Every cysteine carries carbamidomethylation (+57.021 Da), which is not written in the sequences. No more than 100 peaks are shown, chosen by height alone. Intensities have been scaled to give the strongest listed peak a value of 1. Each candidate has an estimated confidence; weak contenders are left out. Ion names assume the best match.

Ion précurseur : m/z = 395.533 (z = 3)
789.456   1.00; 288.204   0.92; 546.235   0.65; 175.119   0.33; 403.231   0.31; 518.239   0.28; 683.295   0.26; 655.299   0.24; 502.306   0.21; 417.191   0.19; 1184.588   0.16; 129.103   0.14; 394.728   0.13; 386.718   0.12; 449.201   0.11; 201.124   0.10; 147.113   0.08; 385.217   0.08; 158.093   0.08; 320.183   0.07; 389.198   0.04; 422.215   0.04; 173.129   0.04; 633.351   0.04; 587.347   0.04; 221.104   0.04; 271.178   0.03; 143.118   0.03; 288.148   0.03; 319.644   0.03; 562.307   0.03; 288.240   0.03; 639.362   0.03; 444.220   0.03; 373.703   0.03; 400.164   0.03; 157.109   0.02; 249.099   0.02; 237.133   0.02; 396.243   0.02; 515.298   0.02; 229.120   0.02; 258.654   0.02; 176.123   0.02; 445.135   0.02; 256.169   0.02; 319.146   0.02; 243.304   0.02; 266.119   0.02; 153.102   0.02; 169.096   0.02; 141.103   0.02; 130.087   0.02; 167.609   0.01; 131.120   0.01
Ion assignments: 175.119 -> y(1); 288.204 -> y(2); 403.231 -> y(3); 639.362 -> y(5); 320.183 -> y(5)^2; 288.148 -> b(2); 417.191 -> b(3); 546.235 -> b(4); 683.295 -> b(5); 449.201 -> b(7)^2; 157.109 -> y(1)-H2O; 158.093 -> y(1)-NH3; 271.178 -> y(2)-NH3; 385.217 -> y(3)-H2O; 400.164 -> b(3)-NH3; 389.198 -> a(3); 518.239 -> a(4); 655.299 -> a(5); 1184.588 -> precursor; 201.124 -> int(DL-CO); 229.120 -> int(DL); 237.133 -> int(HV); 176.123 -> y(1)+i
Potential peptides:
1. RMEEHVDLR (99%)
Modified residues: none
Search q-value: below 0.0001
Residues whose order the peaks leave open: R1-M2

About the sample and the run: Organisms in this study: Spodoptera frugiperda and Trichoplusia ni. Recorded for this sample: strain: High Five; material: cells; extract: tryptic peptides, high pH reversed-phase prefractionated; method: MaxQuant Andromeda peak list, HCD FTMS. The digesting enzyme was trypsin. The software merged each recognised isotope cluster into one peak at charge 1.